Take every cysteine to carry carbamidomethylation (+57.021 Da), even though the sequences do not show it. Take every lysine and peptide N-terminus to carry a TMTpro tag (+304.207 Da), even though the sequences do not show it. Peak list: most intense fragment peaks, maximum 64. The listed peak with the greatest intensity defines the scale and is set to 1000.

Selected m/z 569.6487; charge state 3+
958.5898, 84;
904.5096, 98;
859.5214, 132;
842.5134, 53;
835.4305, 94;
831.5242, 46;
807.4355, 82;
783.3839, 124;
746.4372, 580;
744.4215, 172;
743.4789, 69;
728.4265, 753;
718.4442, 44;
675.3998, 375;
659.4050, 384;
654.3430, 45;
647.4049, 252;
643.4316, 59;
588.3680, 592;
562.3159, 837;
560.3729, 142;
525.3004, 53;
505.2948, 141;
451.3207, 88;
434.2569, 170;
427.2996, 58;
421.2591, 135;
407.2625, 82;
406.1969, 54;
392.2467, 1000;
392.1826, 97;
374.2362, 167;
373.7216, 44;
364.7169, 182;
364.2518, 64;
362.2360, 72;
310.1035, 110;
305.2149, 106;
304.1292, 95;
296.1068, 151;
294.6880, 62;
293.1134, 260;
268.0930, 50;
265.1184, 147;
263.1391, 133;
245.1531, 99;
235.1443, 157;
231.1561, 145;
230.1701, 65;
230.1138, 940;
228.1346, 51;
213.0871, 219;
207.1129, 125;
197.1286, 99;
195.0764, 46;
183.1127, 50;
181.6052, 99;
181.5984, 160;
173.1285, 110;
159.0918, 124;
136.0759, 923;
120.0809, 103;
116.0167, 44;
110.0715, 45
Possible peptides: {"SPVASIVYELNPN": "99%"}
Modifications: only the fixed ones
Molecular formula: C71[13C]7H124N16[15N]2O24
Error: +1.8 ppm
Bond coverage: 7 of 12
Termini: one end was not made by the enzyme
Fragment assignments:
136.08	immonium Y
197.13	internal PV
213.09	y2-NH3+
228.13	internal LN
230.11	y2+
235.14	internal VY-CO
263.14	internal VY
265.12	internal YE-CO
293.11	internal YE
305.21	tag ion
364.25	a1+
392.18	internal VYE
392.25	b1+
406.20	internal YEL
560.37	a3+
588.37	b3+
659.41	b4+
718.44	a5+
728.43	b5-H2O+
746.44	b5+
831.52	a6+
859.52	b6+
958.59	b7+

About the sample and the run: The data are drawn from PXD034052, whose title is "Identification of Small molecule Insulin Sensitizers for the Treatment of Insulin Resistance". Sampled organism(s): Mus musculus. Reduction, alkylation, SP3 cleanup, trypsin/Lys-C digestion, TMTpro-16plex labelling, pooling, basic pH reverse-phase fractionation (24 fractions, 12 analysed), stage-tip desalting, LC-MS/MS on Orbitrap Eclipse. Recorded for this sample: multiplex: pooled TMTpro-16plex channels of mixed experimental conditions. Proteolysis was carried out with trypsin. Note that the data were acquired on Orbitrap Eclipse with HCD fragmentation.